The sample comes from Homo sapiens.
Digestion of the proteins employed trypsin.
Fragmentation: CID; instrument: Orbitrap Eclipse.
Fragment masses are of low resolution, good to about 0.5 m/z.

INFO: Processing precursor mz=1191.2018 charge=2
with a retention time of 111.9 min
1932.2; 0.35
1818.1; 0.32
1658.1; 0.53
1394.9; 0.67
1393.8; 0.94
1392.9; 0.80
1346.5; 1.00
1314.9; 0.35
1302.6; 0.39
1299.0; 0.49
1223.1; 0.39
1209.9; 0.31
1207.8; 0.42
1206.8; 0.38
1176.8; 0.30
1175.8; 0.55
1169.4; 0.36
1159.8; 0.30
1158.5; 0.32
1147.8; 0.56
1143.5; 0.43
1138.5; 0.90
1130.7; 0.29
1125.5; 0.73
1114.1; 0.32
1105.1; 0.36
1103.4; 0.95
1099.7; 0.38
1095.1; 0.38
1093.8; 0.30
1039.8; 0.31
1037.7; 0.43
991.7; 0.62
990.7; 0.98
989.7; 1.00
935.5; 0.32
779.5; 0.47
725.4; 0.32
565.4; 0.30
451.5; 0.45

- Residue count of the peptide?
  Length: 15 residues.

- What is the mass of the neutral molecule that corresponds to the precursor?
  Neutral mass: 2380.389 Da; formula: (m/z − 1.00728) × 2.

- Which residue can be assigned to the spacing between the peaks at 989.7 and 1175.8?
  Gap 186.1: tryptophan (W), residue mass 186.1.

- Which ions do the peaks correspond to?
  451.5 -> y1 | 779.5 -> y4 | 989.7 -> y6 | 1175.8 -> y7 | 565.4 -> b2 | 725.4 -> b3 | 935.5 -> b5 | 1093.8 -> b7 | 1206.8 -> b8 | 1392.9 -> b9 | 1818.1 -> b13 | 1176.8 -> y7 isotope

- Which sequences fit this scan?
  - (+304.21)-FIC(+57.02)PLTGLWPINTLK(+304.21)	high

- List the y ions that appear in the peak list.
  y1, y4, y6 and y7.

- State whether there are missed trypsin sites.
  Zero missed sites.

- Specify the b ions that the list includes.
  b2, b3, b5, b7, b8, b9 and b13.

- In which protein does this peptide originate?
  Beta-2-glycoprotein 1 (APOH, P02749), residues 64 to 78.